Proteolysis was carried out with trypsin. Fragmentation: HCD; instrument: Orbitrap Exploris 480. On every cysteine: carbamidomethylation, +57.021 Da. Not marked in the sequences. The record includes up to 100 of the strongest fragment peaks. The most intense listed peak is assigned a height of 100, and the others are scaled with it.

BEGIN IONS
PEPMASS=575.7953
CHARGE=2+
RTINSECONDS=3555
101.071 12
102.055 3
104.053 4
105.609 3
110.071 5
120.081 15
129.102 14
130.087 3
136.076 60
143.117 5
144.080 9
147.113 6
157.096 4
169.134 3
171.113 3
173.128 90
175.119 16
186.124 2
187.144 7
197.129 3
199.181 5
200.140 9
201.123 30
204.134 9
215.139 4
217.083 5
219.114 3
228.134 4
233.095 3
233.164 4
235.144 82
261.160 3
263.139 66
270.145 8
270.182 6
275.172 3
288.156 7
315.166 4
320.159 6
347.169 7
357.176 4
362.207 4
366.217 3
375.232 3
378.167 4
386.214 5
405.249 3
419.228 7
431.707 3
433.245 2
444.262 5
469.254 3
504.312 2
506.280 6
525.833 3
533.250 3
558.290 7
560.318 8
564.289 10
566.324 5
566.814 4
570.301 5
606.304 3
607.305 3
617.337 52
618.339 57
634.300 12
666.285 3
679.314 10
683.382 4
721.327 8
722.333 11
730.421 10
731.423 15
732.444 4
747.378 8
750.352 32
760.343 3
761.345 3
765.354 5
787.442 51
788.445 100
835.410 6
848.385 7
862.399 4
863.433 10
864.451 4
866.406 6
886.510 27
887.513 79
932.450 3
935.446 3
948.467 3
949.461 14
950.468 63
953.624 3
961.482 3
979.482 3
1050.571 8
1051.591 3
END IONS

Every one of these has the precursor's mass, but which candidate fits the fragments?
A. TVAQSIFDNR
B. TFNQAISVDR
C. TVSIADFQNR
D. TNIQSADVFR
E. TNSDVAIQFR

(C)

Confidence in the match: very high, 99%
Identified fragments:
imm. Q	101.07
imm. F	120.08
a2	173.13
y1	175.12
b2	201.12
b3-H2O	270.15
b3	288.16
y4	564.29
y5	679.31
y6	750.35
y7	863.43
y8-H2O	932.45
y8	950.47
Probable co-eluting peptide: VYVGIGGQSLR (2+, m/z 574.83): b2 263.14, b3 362.21, y3 375.23, b4 419.23, y5 560.32, y6 617.34, y7 730.42, y8 787.44, y9 886.51